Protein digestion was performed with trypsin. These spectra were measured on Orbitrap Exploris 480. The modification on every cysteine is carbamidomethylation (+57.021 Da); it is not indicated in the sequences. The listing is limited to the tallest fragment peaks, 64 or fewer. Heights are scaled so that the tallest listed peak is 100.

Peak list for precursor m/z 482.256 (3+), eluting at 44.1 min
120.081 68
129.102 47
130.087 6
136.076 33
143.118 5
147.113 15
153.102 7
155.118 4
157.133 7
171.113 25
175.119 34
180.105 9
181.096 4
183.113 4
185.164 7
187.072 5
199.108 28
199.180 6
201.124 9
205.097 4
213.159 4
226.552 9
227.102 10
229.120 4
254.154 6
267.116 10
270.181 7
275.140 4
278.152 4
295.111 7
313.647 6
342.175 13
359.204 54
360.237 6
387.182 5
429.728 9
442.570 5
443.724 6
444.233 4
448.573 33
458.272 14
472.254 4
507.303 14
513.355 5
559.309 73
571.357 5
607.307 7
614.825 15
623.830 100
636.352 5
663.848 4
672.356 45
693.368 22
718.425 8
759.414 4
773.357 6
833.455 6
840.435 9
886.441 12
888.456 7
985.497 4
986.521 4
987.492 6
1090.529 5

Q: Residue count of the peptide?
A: Residues: 13.

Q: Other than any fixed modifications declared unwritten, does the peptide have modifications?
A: No modifications to list.

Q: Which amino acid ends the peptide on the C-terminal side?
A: R = arginine.

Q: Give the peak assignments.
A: 175.119 (y1) | 359.204 (y3) | 180.105 (y3²⁺) | 458.272 (y4) | 571.357 (y5) | 718.425 (y6) | 833.455 (y7) | 559.309 (y10²⁺) | 623.830 (y11²⁺) | 672.356 (y12²⁺) | 448.573 (y12³⁺) | 199.108 (b2) | 987.492 (b9) | 342.175 (y3-NH3) | 614.825 (y11-H2O²⁺) | 663.848 (y12-NH3²⁺) | 181.096 (b2-H2O) | 171.113 (a2) | 185.164 (int(LV-CO)) | 187.072 (int(EG)) | 213.159 (int(LV)) | 227.102 (int(PE)) | 120.081 (immonium F)

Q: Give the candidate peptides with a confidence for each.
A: TPEGARDFLVPSR
P(correct): 0.99
Alternative assignments: n/a